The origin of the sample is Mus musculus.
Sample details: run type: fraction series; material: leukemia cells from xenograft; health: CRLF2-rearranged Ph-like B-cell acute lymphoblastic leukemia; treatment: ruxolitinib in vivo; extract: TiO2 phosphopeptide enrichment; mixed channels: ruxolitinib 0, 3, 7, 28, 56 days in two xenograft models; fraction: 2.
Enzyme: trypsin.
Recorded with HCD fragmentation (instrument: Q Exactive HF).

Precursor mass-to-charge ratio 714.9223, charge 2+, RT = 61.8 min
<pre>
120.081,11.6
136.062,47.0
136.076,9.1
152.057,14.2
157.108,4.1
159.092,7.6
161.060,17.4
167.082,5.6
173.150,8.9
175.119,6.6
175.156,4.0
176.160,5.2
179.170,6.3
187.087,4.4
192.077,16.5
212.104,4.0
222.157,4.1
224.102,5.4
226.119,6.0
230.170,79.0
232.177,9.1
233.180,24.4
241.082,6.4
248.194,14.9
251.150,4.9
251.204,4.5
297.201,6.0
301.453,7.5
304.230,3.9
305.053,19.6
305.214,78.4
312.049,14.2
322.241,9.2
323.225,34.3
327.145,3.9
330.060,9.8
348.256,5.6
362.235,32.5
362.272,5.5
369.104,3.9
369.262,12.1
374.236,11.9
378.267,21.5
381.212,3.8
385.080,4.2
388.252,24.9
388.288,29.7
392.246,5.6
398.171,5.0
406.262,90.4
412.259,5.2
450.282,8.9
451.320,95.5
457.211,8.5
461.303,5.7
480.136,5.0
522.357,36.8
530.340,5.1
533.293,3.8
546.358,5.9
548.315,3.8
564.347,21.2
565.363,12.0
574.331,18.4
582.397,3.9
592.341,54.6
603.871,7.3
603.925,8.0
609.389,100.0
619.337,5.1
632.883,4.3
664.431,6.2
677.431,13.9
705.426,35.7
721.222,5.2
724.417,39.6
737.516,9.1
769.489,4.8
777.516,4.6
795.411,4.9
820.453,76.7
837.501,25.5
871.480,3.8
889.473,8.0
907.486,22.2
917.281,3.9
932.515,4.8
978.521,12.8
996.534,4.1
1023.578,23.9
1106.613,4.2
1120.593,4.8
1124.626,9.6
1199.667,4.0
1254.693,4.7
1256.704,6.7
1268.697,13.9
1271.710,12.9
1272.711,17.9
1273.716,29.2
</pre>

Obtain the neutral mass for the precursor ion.
Computed: 1427.830 Da. Method: (m/z − 1.00728) × 2.

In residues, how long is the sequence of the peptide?
Number of residues: 7.

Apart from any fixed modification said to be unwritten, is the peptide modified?
Yes. On the peptide: a TMTpro tag on the N-terminus and a TMTpro tag on K7.

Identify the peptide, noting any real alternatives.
{"(tmtpro)-TWLDSAK(tmtpro)": 0.99}

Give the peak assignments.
{"imm W": 159.092, "tag ion": 305.214, "a1+": 378.267, "b1+": 406.262, "y1+": 451.320, "y2+": 522.357, "a2+": 564.347, "b2-H2O+": 574.331, "b2+": 592.341, "y3+": 609.389, "a3+": 677.431, "b3+": 705.426, "y4+": 724.417, "b4+": 820.453, "y5+": 837.501, "b5-H2O+": 889.473, "b5+": 907.486, "b6+": 978.521, "y6+": 1023.578}

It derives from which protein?
Protein 4.1 (Epb41, P48193), residues 264 to 270.